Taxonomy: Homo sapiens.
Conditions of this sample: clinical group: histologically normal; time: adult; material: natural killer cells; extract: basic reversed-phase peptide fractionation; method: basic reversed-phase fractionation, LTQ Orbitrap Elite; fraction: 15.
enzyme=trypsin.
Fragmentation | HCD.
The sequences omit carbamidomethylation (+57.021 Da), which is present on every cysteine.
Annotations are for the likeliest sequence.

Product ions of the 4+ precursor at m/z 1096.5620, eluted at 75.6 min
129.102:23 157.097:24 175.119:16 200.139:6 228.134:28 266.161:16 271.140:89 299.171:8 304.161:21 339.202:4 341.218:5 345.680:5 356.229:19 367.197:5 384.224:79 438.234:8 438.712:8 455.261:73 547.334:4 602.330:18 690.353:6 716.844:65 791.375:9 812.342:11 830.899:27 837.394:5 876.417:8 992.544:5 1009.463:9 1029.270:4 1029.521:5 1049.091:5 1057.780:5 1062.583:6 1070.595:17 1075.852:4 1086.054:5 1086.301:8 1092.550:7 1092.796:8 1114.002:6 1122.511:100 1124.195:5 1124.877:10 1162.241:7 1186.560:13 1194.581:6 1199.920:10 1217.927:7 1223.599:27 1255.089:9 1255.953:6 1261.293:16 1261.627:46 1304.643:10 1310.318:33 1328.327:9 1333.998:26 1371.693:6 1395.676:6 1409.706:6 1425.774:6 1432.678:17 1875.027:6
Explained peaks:
* 175.119 = y1+ +R
* 304.161 = y2+ +E
* 690.353 = y5+ +TRE
* 345.680 = y5++
* 876.417 = y7+ +GE
* 438.712 = y7++
* 1432.678 = y12+
* 716.844 = y12++
* 830.899 = y14++ +ID
* 1009.463 = y17++ +NQD
* 1122.511 = y19++ +PE
* 1186.560 = y20++ +K
* 791.375 = y20+++
* 1255.089 = y21++ +H
* 1395.676 = y24++ +PAL
* 1199.920 = y30+++
* 1223.599 = y31+++ +A
* 1261.293 = y32+++ +I
* 1310.318 = y33+++ +F
* 1333.998 = y34+++ +A
* 1371.693 = y35+++ +L
* 1409.706 = y36+++ +N
* 157.097 = b1+ +(+43.01)-L
* 271.140 = b2+ +N
* 384.224 = b3+ +L
* 455.261 = b4+ +A
* 602.330 = b5+ +F
* 1875.027 = b16+
* 1070.595 = b18++ +HK
* 1114.002 = y19-NH3++
* 367.197 = b3-NH3+
* 438.234 = b4-NH3+
* 129.102 = a1+
* 356.229 = a3+
* 200.139 = internal-NL-CO
* 228.134 = internal-NL
* 266.161 = internal-HK
* 299.171 = internal-NLA
* 547.334 = internal-PALHK
* 1261.627 = y32+++ isotope
Candidates, best first:
  (+43.01)-LNLAFIANLFNRYPALHKPENQDIDWGALEGETREER [probable, 90%]
Modified residues: carbamylation on the N-terminus; Formula: C195H296N56O60; Monoisotopic mass: 4382.1832 Da; Error: +8.1 ppm; Share of listed intensity explained: 86%; Cleavages seen: 18 of 36; Source protein: Plastin-2 (LCP1, P13796); Protein's organism: Homo sapiens; Measured neutral mass: 4382.219 Da